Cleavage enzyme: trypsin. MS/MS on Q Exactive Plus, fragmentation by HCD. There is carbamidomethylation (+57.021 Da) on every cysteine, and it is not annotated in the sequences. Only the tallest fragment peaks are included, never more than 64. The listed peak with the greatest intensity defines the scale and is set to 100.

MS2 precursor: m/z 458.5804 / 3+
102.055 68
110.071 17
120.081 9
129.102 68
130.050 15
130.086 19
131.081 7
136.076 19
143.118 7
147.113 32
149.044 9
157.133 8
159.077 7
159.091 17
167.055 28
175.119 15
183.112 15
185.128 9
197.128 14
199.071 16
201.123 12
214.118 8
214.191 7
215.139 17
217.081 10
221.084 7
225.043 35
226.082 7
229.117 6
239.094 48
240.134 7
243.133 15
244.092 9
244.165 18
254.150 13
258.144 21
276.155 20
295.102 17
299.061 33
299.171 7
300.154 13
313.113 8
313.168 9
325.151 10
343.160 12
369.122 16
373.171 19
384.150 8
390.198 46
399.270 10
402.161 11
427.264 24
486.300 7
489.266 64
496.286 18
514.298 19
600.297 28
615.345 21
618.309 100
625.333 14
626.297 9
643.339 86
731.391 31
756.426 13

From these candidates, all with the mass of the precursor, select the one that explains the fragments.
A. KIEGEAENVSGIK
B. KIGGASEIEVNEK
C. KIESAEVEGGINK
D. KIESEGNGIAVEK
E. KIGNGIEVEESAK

B: KIGGASEIEVNEK.

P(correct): 0.99
Identified fragments: y5 = 618.31, b7 = 643.34, y1-H2O = 129.10, immonium E = 102.06, y4 = 489.27, y3 = 390.20, y1 = 147.11, y6 = 731.39, y5-H2O = 600.30, b5 = 427.26, a7 = 615.35, y2-H2O = 258.14, y2 = 276.16, y1-NH3 = 130.09, y3-NH3 = 373.17, b6 = 514.30, b6-H2O = 496.29, internal-EI-CO = 215.14, internal-SE-H2O = 199.07, internal-EI = 243.13, b7-H2O = 625.33, b8 = 756.43, internal-EVN = 343.16, internal-EV-CO = 201.12, internal-EVN-H2O = 325.15, internal-SE = 217.08, a5 = 399.27, internal-NE = 244.09, b7-H2O++ = 313.17, internal-VN = 214.12, internal-AS-CO = 131.08, a6 = 486.30, internal-NE-H2O = 226.08, a2 = 214.19, internal-IGGA = 299.17, internal-AS = 159.08, internal-EV = 229.12